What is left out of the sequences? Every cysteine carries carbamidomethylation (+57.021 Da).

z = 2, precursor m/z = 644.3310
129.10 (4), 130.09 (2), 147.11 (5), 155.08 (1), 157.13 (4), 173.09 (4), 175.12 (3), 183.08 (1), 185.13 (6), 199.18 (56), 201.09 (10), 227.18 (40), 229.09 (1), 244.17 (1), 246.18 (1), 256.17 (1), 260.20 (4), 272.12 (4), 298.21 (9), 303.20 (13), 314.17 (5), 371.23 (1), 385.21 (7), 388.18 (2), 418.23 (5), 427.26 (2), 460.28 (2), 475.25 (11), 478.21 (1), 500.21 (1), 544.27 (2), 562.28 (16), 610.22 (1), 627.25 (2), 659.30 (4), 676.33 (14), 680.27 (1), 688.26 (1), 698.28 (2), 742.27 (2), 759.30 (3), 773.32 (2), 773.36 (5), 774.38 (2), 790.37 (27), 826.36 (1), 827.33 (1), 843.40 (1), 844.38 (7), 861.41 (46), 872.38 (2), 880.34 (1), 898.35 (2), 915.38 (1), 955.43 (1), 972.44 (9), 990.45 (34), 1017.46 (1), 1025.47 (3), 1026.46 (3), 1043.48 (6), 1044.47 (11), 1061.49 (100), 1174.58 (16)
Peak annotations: 147.11 -> y1+, 246.18 -> y2+, 303.20 -> y3+, 418.23 -> y4+, 475.25 -> y5+, 562.28 -> y6+, 676.33 -> y7+, 790.37 -> y8+, 861.41 -> y9+, 990.45 -> y10+, 1061.49 -> y11+, 1174.58 -> y12+, 227.18 -> b2+, 298.21 -> b3+, 427.26 -> b4+, 129.10 -> y1-H2O+, 130.09 -> y1-NH3+, 544.27 -> y6-H2O+, 659.30 -> y7-NH3+, 843.40 -> y9-H2O+, 844.38 -> y9-NH3+, 972.44 -> y10-H2O+, 1043.48 -> y11-H2O+, 1044.47 -> y11-NH3+, 199.18 -> a2+, 157.13 -> int. LA-CO, 173.09 -> int. AE-CO, 183.08 -> int. AE-H2O, 185.13 -> int. LA, 201.09 -> int. AE, 229.09 -> int. NN, 272.12 -> int. AEA, 314.17 -> int. LAE, 385.21 -> int. LAEA
Top hit: ILAEANNSGDGVK [near certain]
Formula: C53H90N16O21
Precursor error: +0.6 ppm
Share of listed intensity explained: 90%
Backbone bonds with an ion: 12 of 12
Measured neutral mass: 1286.647 Da

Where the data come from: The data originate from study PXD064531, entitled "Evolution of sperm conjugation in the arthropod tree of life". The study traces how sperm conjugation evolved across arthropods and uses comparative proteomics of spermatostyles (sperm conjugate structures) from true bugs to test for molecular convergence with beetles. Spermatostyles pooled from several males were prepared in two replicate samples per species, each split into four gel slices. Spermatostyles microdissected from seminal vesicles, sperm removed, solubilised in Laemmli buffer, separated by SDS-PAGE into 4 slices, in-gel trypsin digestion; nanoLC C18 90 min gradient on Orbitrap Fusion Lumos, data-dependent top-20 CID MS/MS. Sample details: organism: Cuerna striata; material: spermatostyles (pooled from several males); extract: SDS-PAGE gel slice, in-gel tryptic digest; fraction: gel slice 2. Cleavage enzyme: trypsin. Spectrometer: Orbitrap Fusion Lumos.